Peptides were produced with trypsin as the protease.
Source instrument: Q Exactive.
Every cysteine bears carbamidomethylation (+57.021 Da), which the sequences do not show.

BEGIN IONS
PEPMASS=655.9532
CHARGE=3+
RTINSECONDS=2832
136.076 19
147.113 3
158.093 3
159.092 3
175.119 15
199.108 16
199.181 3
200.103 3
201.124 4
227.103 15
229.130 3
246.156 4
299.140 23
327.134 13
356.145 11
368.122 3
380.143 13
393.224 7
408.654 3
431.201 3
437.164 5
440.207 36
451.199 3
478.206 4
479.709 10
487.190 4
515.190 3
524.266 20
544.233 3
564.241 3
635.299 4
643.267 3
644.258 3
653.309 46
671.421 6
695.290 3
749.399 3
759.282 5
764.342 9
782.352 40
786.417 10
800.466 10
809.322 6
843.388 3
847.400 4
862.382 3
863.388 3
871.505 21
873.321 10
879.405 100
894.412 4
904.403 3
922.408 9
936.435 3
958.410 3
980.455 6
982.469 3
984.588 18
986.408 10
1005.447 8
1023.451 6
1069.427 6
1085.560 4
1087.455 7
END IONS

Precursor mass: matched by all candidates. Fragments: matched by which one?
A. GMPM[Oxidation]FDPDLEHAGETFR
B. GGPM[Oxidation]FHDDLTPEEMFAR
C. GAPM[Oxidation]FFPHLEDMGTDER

Answer: B
b and y ions matched to peaks: 1 for A, 15 for B and 4 for C.

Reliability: 0.99
Identified fragments:
* 158.093 = y1-NH3
* 175.119 = y1
* 199.108 = internal-TP
* 227.103 = internal-PE
* 229.130 = y2-NH3
* 246.156 = y2
* 356.145 = internal-PEE
* 368.122 = internal-HDD
* 393.224 = y3
* 431.201 = y7-H2O^2
* 437.164 = b8^2
* 440.207 = y7^2
* 487.190 = internal-PEEM
* 515.190 = internal-FHDD
* 524.266 = y4
* 544.233 = b10^2
* 635.299 = y5-H2O
* 643.267 = b6
* 653.309 = y5
* 759.282 = internal-PM[Oxidation]FHDD
* 764.342 = y6-H2O
* 782.352 = y6
* 809.322 = b8-CH4SO
* 862.382 = y7-NH3
* 863.388 = y7-NH3 iso1
* 873.321 = b8
* 879.405 = y7
* 922.408 = b9-CH4SO
* 958.410 = a9
* 980.455 = y8
* 986.408 = b9
* 1023.451 = b10-CH4SO
* 1087.455 = b10
Looks chimeric with: YYLAEAQLALR, 2+, precursor 655.86. Ions: b2 327.134, y6 671.421, y7 800.466, y8 871.505, y9 984.588